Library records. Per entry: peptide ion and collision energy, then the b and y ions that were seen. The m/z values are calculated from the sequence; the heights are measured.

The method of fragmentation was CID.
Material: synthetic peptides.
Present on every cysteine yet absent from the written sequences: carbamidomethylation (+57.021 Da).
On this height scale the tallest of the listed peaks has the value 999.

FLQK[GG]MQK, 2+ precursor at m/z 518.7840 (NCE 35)
147.113	10	y1
261.160	320	b2
275.171	80	y2
381.702	10	b5 2+
389.218	460	b3
406.212	240	y3
445.250	190	y6 2+
445.731	170	b6 2+
631.356	220	b4
648.350	559	y4
762.397	220	b5
776.408	999	y5
889.492	50	y6
890.455	390	b6

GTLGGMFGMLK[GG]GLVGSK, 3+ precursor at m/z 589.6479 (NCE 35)
272.160	23	b3
291.166	58	y3
329.182	46	b4
390.235	46	y4
401.743	93	y7 2+
458.285	93	y8 2+
503.319	23	y5
517.244	12	b6
523.805	35	y9 2+
552.316	70	y10 2+
560.340	186	y6
604.302	23	b11 2+
625.850	81	y11 2+
664.312	12	b7
691.370	93	y12 2+
719.881	349	y13 2+
748.392	999	y14 2+
802.478	58	y7
804.934	755	y15 2+

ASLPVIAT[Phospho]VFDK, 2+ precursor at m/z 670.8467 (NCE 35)
262.140	20	y2
272.160	10	b3
369.213	10	b4
380.667	20	y6 2+
409.208	110	y3
468.282	30	b5
486.744	90	y8 2+
508.277	50	y4
535.270	999	y9 2+
581.366	60	b6
591.812	250	y10 2+
635.328	30	y11 2+
652.403	170	b7
689.291	60	y5
760.328	120	y6
873.412	80	y7
932.485	20	b9
972.480	30	y8
1069.533	360	y9
1079.554	20	b10
1194.581	60	b11

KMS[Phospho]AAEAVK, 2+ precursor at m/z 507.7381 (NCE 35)
147.113	30	y1
223.634	10	y4 2+
246.181	40	y2
260.143	110	b2
285.111	10	b5 2+
317.218	130	y3
385.151	180	b7 2+
427.141	30	b3
434.685	20	b8 2+
443.691	50	y8 2+
446.261	40	y4
498.178	999	b4
517.298	50	y5
588.335	180	y6
698.258	70	b6
755.333	110	y7
769.295	120	b7
868.363	160	b8
886.374	110	y8

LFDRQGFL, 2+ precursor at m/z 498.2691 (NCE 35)
261.160	230	b2
279.170	120	y2
310.679	10	y5 2+
336.192	30	y3
359.188	30	b6 2+
368.193	10	y6 2+
376.187	100	b3
432.722	599	b7 2+
441.727	120	y7 2+
464.250	80	y4
532.288	130	b4
620.352	250	y5
660.346	140	b5
717.368	290	b6
735.378	999	y6
864.436	400	b7
882.447	130	y7

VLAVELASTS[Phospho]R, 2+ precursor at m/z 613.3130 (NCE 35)
175.119	20	y1
213.160	320	b2
284.197	400	b3
301.121	40	y5 2+
342.117	150	y2
357.663	20	y6 2+
383.265	220	b4
443.165	210	y3
471.718	20	y8 2+
507.237	150	y9 2+
512.308	350	b5
530.197	999	y4
563.779	500	y10 2+
601.234	739	y5
625.392	350	b6
696.429	759	b7
714.318	460	y6
783.461	130	b8
843.361	639	y7
884.509	270	b9
942.429	310	y8
1013.466	679	y9
1051.507	20	b10

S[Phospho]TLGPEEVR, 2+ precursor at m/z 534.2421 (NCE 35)
175.119	40	y1
266.640	40	y4 2+
269.053	50	b2
274.187	110	y2
315.166	20	y5 2+
382.137	410	b3
400.219	130	y7 2+
403.230	60	y3
439.159	200	b4
450.743	20	y8 2+
629.325	390	y5
665.254	10	b6
686.347	999	y6
794.297	30	b7
799.431	120	y7
893.365	10	b8

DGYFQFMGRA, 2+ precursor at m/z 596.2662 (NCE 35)
246.156	30	y2
291.147	40	y5 2+
303.178	200	y3
336.119	220	b3
355.176	10	y6 2+
428.710	60	y7 2+
434.218	200	y4
483.187	160	b4
510.242	80	y8 2+
538.753	120	y9 2+
551.742	999	b9 2+
581.286	400	y5
611.246	110	b5
709.345	320	y6
758.314	110	b6
856.413	410	y7
889.355	150	b7
946.376	40	b8

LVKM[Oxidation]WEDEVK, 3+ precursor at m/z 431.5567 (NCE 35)
147.113	20	y1
213.160	110	b2
244.649	10	b4 2+
246.181	120	y2
337.688	20	b5 2+
375.224	90	y3
402.210	190	b6 2+
403.190	70	y6 2+
459.723	40	b7 2+
476.708	10	y7 2+
488.290	40	b4
490.251	110	y4
524.244	100	b8 2+
540.755	999	y8 2+
573.779	20	b9 2+
590.289	320	y9 2+
619.293	30	y5
674.369	10	b5
803.412	20	b6
805.373	20	y6
952.408	20	y7

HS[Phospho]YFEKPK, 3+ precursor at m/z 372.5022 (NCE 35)
147.113	190	y1
186.634	70	y3 2+
234.568	30	b3 2+
244.166	649	y2
251.155	110	y4 2+
305.065	230	b2
308.102	70	b4 2+
324.689	130	y5 2+
406.221	220	y6 2+
436.671	250	b6 2+
468.128	569	b3
485.197	390	b7 2+
489.720	100	y7 2+
501.303	999	y4
615.196	360	b4
648.372	50	y5
744.239	200	b5
872.334	40	b6

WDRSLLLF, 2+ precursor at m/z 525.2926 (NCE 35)
166.086	320	y1
279.170	370	y2
302.114	30	b2
386.211	70	b6 2+
392.254	50	y3
442.753	879	b7 2+
458.215	50	b3
505.338	20	y4
658.331	130	b5
748.472	50	y6
771.415	739	b6
863.499	30	y7
884.499	999	b7

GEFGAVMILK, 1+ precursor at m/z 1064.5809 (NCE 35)
334.140	40	b3
373.281	120	y3
391.161	30	b4
462.198	110	b5
504.321	559	y4
561.267	290	b6
603.390	230	y5
674.427	649	y6
692.307	669	b7
731.448	140	y7
805.391	999	b8
878.517	759	y8
918.475	440	b9
1007.559	20	y9

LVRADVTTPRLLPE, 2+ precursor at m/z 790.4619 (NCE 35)
245.113	80	y2
358.197	10	y3
369.261	80	b3
440.298	30	b4
555.325	869	b5
606.335	20	y11 2+
611.867	130	b11 2+
627.382	20	y5
654.393	270	b6
668.409	350	b12 2+
684.386	80	y12 2+
716.935	190	b13 2+
724.435	160	y6
733.920	50	y13 2+
755.441	80	b7
825.483	80	y7
856.489	140	b8
926.531	180	y8
1025.599	999	y9
1140.626	100	y10
1211.663	190	y11

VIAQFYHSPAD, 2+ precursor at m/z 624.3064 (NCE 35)
213.160	170	b2
284.197	80	b3
302.135	70	y3
389.167	110	y4
412.255	70	b4
473.743	40	b8 2+
482.712	40	y8 2+
518.230	340	y9 2+
522.269	130	b9 2+
526.226	200	y5
557.788	999	b10 2+
559.324	180	b5
574.772	80	y10 2+
689.289	250	y6
722.387	120	b6
836.357	360	y7
859.446	160	b7
946.478	200	b8
964.416	190	y8
1035.453	809	y9
1114.568	50	b10
1148.537	20	y10